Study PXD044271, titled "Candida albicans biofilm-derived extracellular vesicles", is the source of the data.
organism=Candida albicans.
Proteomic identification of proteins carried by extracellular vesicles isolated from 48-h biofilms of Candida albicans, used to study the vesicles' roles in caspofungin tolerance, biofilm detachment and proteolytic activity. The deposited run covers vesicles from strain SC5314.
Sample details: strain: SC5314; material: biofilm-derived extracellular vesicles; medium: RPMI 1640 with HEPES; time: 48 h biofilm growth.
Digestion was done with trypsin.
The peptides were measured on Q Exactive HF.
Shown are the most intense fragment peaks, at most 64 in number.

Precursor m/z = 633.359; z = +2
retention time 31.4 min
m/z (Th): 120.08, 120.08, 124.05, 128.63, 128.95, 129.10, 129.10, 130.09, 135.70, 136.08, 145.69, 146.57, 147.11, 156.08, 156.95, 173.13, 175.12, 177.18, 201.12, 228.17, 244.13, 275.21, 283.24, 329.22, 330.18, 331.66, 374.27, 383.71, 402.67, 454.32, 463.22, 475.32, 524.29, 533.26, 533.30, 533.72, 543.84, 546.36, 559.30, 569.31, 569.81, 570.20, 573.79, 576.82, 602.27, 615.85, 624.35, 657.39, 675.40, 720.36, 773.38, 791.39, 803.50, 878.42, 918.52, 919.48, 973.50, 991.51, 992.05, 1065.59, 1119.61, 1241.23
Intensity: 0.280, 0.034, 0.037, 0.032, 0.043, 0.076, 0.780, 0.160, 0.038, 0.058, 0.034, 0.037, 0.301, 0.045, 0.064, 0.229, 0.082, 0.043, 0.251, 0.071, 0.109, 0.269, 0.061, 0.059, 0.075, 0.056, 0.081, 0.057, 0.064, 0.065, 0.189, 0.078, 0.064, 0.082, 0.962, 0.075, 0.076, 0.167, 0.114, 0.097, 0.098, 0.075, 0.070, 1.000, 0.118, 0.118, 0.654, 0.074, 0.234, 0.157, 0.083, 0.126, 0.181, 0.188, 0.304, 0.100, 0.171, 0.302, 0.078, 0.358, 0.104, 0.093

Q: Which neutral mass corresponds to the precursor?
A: Evaluating 2 × (m/z − 1.00728) gives 1264.703 Da.

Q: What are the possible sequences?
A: LSFDKEATVKK
Assignment confidence: 0.99

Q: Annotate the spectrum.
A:
- 576.82: y10^2
- 533.30: y9^2
- 129.10: y1-H2O
- 624.35: prec-H2O^2
- 1065.59: y9
- 918.52: y8
- 991.51: b9
- 147.11: y1
- 120.08: F immonium
- 275.21: y2
- 201.12: b2
- 675.40: y6
- 173.13: a2
- 463.22: b4
- 803.50: y7
- 973.50: b9-H2O
- 546.36: y5
- 130.09: y1-NH3
- 720.36: b6
- 791.39: b7
- 244.13: int. DK
- 1119.61: b10
- 773.38: b7-H2O
- 374.27: y3
- 475.32: y4
- 330.18: b3-H2O
- 657.39: y6-H2O
- 228.17: int. VK
- 524.29: y9-H2O^2
- 329.22: int. TVK

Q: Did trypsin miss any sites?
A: 2 in total, after K5 and K10.

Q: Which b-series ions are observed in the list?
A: b2, b4, b6, b7, b9 and b10.

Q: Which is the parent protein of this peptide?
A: Transaldolase (TAL1, Q5A017), residues 103 to 113.